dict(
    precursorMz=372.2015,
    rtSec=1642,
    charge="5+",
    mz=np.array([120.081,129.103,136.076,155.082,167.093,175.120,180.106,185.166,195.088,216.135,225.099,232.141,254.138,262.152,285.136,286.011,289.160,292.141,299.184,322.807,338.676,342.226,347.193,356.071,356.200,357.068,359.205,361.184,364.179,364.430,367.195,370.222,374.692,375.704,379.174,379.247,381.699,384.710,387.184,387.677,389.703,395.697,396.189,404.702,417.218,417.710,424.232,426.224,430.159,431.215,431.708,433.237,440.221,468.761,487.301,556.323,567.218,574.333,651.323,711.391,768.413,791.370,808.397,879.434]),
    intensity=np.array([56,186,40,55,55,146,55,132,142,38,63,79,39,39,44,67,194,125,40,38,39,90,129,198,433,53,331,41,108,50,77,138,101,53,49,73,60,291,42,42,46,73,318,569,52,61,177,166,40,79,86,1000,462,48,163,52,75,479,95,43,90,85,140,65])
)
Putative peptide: KIHQEGDALPGHSKPSR (confidence 99%)
Chemical formula: C79H129N27O25 | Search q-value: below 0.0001 | From protein: Lysine-rich nucleolar protein 1 (KNOP1, Q1ED39) | Protein positions: 217-233 | Neutral mass: 1855.971 Da | Stretches of unproven order: K1-H3, Q4-D7
Labelled peaks: 175.120 = y1 | 262.152 = y2 | 359.205 = y3 | 180.106 = y3^2 | 487.301 = y4 | 574.333 = y5 | 711.391 = y6 | 356.200 = y6^2 | 768.413 = y7 | 384.710 = y7^2 | 433.237 = y8^2 | 289.160 = y8^3 | 379.247 = b3 | 808.397 = b7 | 404.702 = b7^2 | 879.434 = b8 | 440.221 = b8^2 | 556.323 = y5-H2O | 375.704 = y7-H2O^2 | 424.232 = y8-H2O^2 | 338.676 = b6-NH3^2 | 791.370 = b7-NH3 | 395.697 = b7-H2O^2 | 396.189 = b7-NH3^2 | 431.215 = b8-H2O^2 | 431.708 = b8-NH3^2 | 155.082 = int PG | 167.093 = int GH-CO | 195.088 = int GH | 216.135 = int SK | 225.099 = int HS | 292.141 = int PGH | 379.174 = int PGHS | 430.159 = int QEGD

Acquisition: The sample was prepared from Homo sapiens. The sample: strain: A375 melanoma cell line; material: cells; extract: streptavidin enrichment of biotinylated proteins. Protease for the digest: trypsin. Setup: Q Exactive, HCD.